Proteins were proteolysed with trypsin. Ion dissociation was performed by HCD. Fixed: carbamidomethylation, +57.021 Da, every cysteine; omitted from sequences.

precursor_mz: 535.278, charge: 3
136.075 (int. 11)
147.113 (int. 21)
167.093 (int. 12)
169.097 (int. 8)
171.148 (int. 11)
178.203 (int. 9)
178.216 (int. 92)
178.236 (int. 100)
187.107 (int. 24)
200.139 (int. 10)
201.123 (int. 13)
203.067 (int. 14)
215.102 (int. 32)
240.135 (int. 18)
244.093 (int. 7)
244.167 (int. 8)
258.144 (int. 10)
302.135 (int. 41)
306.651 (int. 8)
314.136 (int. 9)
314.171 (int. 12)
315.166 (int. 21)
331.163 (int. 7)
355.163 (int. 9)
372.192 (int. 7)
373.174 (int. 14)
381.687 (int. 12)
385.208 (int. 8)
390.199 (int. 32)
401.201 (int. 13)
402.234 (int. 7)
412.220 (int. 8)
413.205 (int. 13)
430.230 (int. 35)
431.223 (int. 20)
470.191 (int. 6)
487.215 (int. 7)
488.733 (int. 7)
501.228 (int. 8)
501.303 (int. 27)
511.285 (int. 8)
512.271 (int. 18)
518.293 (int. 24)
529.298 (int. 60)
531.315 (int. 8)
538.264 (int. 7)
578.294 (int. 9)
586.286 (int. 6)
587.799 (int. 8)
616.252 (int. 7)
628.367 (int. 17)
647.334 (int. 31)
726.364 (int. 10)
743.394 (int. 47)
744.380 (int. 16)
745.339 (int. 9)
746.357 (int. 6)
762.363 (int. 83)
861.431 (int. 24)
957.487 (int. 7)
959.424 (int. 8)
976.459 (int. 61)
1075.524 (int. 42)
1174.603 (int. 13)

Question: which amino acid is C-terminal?
K, lysine.

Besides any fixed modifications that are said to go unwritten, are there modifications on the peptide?
No, none to report.

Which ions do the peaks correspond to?
147.113 is y1 | 187.107 is int DV-CO | 203.067 is int SD | 215.102 is int DV | 244.093 is int NE | 258.144 is y2-H2O | 302.135 is int SDV | 314.136 is b3-NH3 | 314.171 is int DVV | 315.166 is y5-H2O(2+) | 331.163 is b3 | 372.192 is y3-H2O | 373.174 is y3-NH3 | 381.687 is y6(2+) | 390.199 is y3 | 401.201 is int SDVV | 402.234 is a4 | 412.220 is b4-H2O | 413.205 is b4-NH3 | 430.230 is b4 | 431.223 is y7(2+) | 487.215 is int DEKN | 488.733 is y8(2+) | 501.228 is int EKNE | 501.303 is a5 | 511.285 is b5-H2O | 512.271 is b5-NH3 | 518.293 is y4 | 529.298 is b5 | 538.264 is y9(2+) | 587.799 is y10(2+) | 628.367 is b6 | 647.334 is y5 | 726.364 is b7-NH3 | 743.394 is b7 | 745.339 is y6-NH3 | 762.363 is y6 | 861.431 is y7 | 957.487 is b9 | 959.424 is y8-NH3 | 976.459 is y8 | 1075.524 is y9 | 1174.603 is y10

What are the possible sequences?
KSDVVVDVDEKNEK (0.99)

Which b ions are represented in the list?
b3, b4, b5, b6, b7 and b9.